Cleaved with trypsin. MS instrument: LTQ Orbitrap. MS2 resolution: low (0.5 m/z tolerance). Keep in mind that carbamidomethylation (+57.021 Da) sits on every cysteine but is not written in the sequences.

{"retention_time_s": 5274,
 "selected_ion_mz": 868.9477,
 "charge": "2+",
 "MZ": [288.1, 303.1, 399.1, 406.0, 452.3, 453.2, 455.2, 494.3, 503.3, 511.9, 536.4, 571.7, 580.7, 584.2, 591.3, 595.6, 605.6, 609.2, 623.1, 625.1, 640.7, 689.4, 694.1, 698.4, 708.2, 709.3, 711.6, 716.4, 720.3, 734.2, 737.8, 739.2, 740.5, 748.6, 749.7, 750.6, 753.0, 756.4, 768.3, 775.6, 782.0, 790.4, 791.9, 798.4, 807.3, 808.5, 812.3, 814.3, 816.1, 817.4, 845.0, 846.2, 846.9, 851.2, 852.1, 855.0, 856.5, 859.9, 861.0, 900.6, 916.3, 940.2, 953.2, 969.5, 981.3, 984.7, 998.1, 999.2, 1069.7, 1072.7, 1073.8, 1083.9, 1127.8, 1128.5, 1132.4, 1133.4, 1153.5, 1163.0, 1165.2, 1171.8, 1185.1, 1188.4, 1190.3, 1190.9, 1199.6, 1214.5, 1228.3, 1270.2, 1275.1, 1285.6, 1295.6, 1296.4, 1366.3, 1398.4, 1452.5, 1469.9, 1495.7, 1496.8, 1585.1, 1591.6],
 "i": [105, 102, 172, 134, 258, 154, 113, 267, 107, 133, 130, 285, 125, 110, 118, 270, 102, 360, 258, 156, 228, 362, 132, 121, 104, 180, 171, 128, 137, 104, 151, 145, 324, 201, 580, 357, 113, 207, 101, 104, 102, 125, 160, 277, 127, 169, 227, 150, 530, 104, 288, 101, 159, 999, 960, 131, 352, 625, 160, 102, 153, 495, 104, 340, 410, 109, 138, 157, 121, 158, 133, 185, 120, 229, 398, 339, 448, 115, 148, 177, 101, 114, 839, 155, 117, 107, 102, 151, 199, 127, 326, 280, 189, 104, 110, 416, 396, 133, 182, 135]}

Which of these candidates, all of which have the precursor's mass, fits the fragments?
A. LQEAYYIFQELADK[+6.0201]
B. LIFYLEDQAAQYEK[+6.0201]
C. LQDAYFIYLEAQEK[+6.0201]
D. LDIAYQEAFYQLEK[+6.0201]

A, sequence LQEAYYIFQELADK[+6.0201]. Series b and y, matched ions: 16 for A, 2 for B, 9 for C and 5 for D.

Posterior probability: 99%
Peak assignments: 859.9 p-H2O++, 1495.7 y12, 856.5 y7, 969.5 y8, 1295.6 y10, 452.3 y4, 748.6 y12++, 709.3 y6, 1496.8 y12 M+1, 1285.6 b10, 768.3 b6